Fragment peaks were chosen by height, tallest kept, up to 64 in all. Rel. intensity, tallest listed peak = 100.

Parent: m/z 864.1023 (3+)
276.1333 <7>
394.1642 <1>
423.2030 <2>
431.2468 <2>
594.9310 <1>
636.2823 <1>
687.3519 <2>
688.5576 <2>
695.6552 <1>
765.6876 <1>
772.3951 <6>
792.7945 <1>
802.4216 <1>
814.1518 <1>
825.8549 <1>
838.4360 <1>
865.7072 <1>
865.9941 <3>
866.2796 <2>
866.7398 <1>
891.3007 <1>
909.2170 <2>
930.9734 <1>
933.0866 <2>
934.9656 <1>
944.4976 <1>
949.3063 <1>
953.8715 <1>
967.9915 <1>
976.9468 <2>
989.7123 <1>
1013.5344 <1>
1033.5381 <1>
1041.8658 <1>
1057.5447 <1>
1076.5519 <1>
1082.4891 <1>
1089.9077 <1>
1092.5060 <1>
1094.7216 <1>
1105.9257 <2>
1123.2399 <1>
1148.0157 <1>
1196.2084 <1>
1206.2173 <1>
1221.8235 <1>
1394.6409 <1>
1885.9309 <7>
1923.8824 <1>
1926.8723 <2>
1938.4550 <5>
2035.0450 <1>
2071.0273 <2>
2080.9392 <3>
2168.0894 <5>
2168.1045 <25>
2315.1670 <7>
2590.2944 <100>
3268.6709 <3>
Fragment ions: 1885.93 y15, 2071.03 y17, 2168.10 y18, 2315.17 y19, 772.40 y19+++, 276.13 b2, 423.20 b3, 802.42 b7, 934.97 y15-NH3++, 687.35 b6-H2O, 2590.29 parent
Likeliest peptide: FQFPGKPGIYTREELC[+57.0215]TMFIR
Match confidence: 90%
PTMs: carbamidomethylation on C16
Molecular formula: C119H180N30O31S2
Error: -0.8 ppm
Matched intensity: 68%
Bonds covered: 5 of 20
Protein's organism: Homo sapiens
Neutral mass: 2589.285 Da

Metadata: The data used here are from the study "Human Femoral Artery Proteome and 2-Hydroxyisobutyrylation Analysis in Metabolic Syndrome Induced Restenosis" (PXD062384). Sample source (organism): Homo sapiens. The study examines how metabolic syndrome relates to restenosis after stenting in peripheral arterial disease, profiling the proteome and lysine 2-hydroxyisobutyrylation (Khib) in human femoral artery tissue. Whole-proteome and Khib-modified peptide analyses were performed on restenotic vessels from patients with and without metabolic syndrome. Digestion of the proteins employed trypsin. Tandem mass spectra were obtained on timsTOF Pro. Peaks come from MaxQuant's processed lists, in which most multiply charged fragments are given as 1+.